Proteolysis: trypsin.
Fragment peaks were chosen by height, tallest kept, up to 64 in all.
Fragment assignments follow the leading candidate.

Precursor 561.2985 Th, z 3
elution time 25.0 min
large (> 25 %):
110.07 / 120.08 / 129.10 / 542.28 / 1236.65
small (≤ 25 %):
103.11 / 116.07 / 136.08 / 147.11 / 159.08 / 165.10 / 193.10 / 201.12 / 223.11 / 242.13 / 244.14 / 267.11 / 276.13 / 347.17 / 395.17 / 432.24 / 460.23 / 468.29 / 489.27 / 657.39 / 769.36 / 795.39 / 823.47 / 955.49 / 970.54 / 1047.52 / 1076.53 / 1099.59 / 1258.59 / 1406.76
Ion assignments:
y(4): 468.29
y(8): 970.54
y(9) +E: 1099.59
y(10) +H: 1236.65
y(12) +AV: 1406.76
b(2) +FQ: 276.13
b(3) +A: 347.17
y(1)-H2O: 129.10
HE internal: 267.11
imm(H): 110.07
imm(F): 120.08
Likeliest peptide: FQAVHEFQNLHALK
Assignment confidence: 90%
Alternative assignments: FQAVHEFQNLHAIK [5%]
Elemental formula: C78H116N22O20 | Theoretical neutral mass: 1680.8736 Da | Error: +0.0 ppm | Share of listed intensity explained: 56% | Bonds covered: 6 of 13 | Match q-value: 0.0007